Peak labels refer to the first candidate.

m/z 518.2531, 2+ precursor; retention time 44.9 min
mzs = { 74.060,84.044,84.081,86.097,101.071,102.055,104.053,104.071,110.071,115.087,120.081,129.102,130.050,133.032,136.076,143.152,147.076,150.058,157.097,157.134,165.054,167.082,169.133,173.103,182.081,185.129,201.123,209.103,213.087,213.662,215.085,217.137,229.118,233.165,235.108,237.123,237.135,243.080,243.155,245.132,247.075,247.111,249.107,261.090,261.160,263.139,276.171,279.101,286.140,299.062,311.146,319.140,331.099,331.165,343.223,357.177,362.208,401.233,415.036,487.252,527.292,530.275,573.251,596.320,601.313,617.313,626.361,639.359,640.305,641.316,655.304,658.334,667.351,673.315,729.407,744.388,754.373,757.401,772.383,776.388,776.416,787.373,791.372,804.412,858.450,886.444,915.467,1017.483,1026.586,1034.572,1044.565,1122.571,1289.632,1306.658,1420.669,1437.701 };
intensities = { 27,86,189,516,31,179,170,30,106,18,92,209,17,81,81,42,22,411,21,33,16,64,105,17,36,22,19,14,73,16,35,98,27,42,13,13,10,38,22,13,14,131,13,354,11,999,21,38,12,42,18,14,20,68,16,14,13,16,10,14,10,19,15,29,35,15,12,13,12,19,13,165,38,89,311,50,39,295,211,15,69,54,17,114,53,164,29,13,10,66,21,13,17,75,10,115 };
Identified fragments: y1 +M (150.058) | y2 +E (279.101) | y7 (791.372) | b2 +ML (245.132) | b3 +R (401.233) | b4 +E (530.275) | b5 +A (601.313) | b6 +G (658.334) | b7 +V (757.401) | b8 +E (886.444) | y2-18 (261.090) | a2 (217.137) | a7 (729.407) | a8 (858.450) | internal GVE (286.140) | internal EAGV (357.177) | E-18 immonium (84.044) | L/I immonium (86.097) | E immonium (102.055) | M immonium (104.053)
Top candidate: MLREAGVEM
Certainty: 0.99
Also possible: nothing close
Modified residues: none; Calculated monoisotopic mass: 1034.4889 Da; Intensity explained: 42%; Cleavages seen: 7 of 8; Protein: Aspartate--tRNA ligase, cytoplasmic (DARS1, P14868); Precursor neutral mass: 1034.492 Da; Residues whose order the peaks leave open: M1-L2

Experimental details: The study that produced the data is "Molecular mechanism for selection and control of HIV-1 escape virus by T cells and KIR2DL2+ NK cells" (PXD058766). Species listed for the study: Homo sapiens and Human immunodeficiency virus 1. The study examines how HLA-C*12:02-restricted CD8+ T cells select an HIV-1 Pol escape mutant (PolV472A) and how KIR2DL2+ NK cells recognise cells infected with it. HLA class I immunopeptidomes were profiled from CD4.221-C*12:02 cells infected with wild-type NL4-3 or the PolV472A mutant virus, each sample split into odd and even HPLC fraction pools. The sample: strain: CD4.221-C*12:02; material: B lymphoblastoid cells; treatment: HIV-1 NL4-3 PolV472A infection; genotype: virus Pol V472A mutant; time: 3 days post infection; extract: HLA class I peptides (W6/32 immunoprecipitation); fraction: odd fraction pool. Data were acquired on peptides that had not been treated with a protease. The mass spectrometer used for acquisition was Q Exactive HF.